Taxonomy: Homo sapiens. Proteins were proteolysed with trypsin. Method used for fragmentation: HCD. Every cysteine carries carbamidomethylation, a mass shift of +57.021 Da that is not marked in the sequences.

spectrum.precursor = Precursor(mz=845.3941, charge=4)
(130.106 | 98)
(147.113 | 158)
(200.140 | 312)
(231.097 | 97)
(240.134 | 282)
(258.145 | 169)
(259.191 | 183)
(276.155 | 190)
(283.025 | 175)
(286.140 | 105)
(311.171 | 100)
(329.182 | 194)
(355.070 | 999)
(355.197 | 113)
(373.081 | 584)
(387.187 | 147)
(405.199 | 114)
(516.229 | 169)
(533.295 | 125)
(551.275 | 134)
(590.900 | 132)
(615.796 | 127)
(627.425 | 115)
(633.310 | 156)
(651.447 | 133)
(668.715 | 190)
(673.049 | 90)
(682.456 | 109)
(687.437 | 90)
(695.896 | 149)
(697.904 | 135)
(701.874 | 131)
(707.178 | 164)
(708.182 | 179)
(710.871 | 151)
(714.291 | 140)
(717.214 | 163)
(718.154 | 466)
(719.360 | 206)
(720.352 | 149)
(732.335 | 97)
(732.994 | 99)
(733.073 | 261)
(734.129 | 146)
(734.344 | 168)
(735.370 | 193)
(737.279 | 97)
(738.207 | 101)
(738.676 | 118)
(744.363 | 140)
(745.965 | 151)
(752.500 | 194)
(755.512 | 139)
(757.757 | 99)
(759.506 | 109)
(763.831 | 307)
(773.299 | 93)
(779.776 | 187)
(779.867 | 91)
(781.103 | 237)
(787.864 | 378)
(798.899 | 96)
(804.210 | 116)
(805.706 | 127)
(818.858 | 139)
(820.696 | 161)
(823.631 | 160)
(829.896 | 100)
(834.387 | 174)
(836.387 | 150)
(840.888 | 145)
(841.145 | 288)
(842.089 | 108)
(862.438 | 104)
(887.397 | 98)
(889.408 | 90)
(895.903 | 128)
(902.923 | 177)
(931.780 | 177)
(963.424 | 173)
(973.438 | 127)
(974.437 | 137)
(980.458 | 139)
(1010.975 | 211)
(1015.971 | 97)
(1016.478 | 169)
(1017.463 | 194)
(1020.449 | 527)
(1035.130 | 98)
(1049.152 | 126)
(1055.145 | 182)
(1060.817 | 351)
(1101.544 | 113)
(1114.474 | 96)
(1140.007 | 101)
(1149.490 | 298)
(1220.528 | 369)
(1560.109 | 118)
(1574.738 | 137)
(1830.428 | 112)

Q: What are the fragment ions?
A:
ion	m/z
y1	147.11
y2	276.16
y3	405.20
y4	533.30
y6	719.36
y7	834.39
y8	963.42
y9	1020.45
y10	1149.49
y11	1220.53
y14	1574.74
y14++	787.86
y16++	895.90
y25+++	974.44
y26+++	1017.46
b2	200.14
b3	329.18
b8	973.44
b9	1101.54
b9++	551.28
b10++	615.80
b15++	902.92
b17++	1015.97
b18+++	720.35
b23+++	887.40
b27+++	1035.13
y2-H2O	258.15
y3-H2O	387.19
b3-H2O	311.17
b14-NH3++	829.90
precursor-H2O++++	840.89
precursor-NH3++++	841.15
PEK internal	355.20
KEEE internal	516.23
b17++ 13C	1016.48

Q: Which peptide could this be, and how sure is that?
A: AKEEEKEEKEETKSEPEKAEGEDGEKEEK - high

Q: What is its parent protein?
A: Ryanodine receptor 2 (RYR2, Q92736), residues 4424 to 4452.

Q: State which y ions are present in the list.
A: y1, y2, y3, y4, y6, y7, y8, y9, y10, y11, y14, y16, y25 and y26.

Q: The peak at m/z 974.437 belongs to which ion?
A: For m/z 974.437, the assignment is y25+++: the last 25 residues (EKEEKEETKSEPEKAEGEDGEKEEK), charge 3+.

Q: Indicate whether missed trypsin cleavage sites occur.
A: The count is 6, after K2, K6, K9, K13, K18 and K26.